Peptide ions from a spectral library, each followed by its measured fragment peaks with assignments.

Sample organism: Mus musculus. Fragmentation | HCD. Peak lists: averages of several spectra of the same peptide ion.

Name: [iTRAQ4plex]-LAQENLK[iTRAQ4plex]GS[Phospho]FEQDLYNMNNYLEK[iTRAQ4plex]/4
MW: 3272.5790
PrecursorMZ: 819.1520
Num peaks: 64
104.05 17 M immonium
119.05 8
120.08 7 F immonium
136.08 92 Y immonium
145.11 25 whole tag
218.10 5 int. NM-CO
228.18 6
229.06 5
229.09 6 int. NN
230.20 7 a1
244.09 6 int. EN
246.09 8 int. NM
250.12 7 int. YN-CO
258.19 9 b1
278.11 15 int. YN
291.22 68 y1
402.25 23 y2-H2O
420.26 65 y2
457.29 11 b3
533.34 75 y3
543.33 32 b7++
571.84 7 b8++
586.33 11 b4
606.36 11 b9-H3PO4++
646.25 8
665.89 5
679.89 17 b10-H3PO4++
696.41 33 y4
700.38 14 b5
744.41 27 b11-H3PO4++
793.41 13
793.90 5
794.43 7
808.44 14 b12-H3PO4++
808.94 16 b12-H3PO4++ iso1
810.45 22 y5
813.46 11 b6
845.44 11
856.95 12
857.44 19
865.46 6
865.95 100 b13-H3PO4++
876.43 6
906.43 6 b13-NH3++
907.46 14 y6-NH3
908.49 14
913.97 6
914.46 10
914.94 44 b13++
918.44 6
922.50 37 b14-H3PO4++
924.49 25 y6
957.49 6
971.48 17 b14++
1004.03 7 b15-H3PO4++
1004.53 11 b15-H3PO4++ iso1
1039.52 7
1053.02 7 b15++
1055.53 9 y7
1061.05 15 b16-H3PO4++
1062.04 8
1085.66 12 b7
1152.55 8 y8-NH3
1169.57 9 y8
Confidence: 99%

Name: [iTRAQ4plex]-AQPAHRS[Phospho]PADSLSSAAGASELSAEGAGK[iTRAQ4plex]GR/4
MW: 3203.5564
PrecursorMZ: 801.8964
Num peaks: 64
102.06 8 E immonium
145.11 13 whole tag
188.15 8 a1
216.15 12 b1
232.14 8 y2
344.21 26 b2
437.74 45 b7-H3PO4++
488.77 14 y9++
545.31 16 y10++
561.36 10 y4
570.78 7 b9++
579.30 22 b10-H3PO4++
628.29 26 b10++
653.35 10 y12++
663.30 9 b11-NH3++
679.36 9 b12-H3PO4++
689.42 37 y6
714.37 8
717.38 20 y14++
719.34 9 b12-H2O++
752.90 13 y15++
757.39 8
772.90 12
773.15 14
773.40 12
773.64 8
777.16 9
777.41 62 precursor-H3PO4++++
777.66 100 precursor-H3PO4++++ iso1
777.90 98 precursor-H3PO4++++ iso2
781.91 13
782.16 20
782.40 14
782.64 9
788.42 11 y16++
797.39 13 precursor-H2O++++
797.64 18 precursor-NH3++++
797.88 18 precursor-NH3++++ iso1
806.37 8 b14-H2O++
818.46 26 y7
831.92 9 y17++
832.43 20
837.44 9 b16-H3PO4++
841.90 9 b15-H2O++
851.40 10
865.93 8 b17-H3PO4++
866.45 9 y18-H2O++
874.48 11 b7-H3PO4
875.45 21 y18++
886.42 7 b16++
886.92 10 b16++ iso1
889.50 26 y8
915.43 7
921.81 9
936.47 7
954.46 8 y28+++
975.50 19 y20++
976.53 62 y9
1010.00 8
1089.61 21 y10
1117.07 13 y23++
1218.67 9 y11
1305.69 12 y12
1433.76 11 y14
Confidence: 99%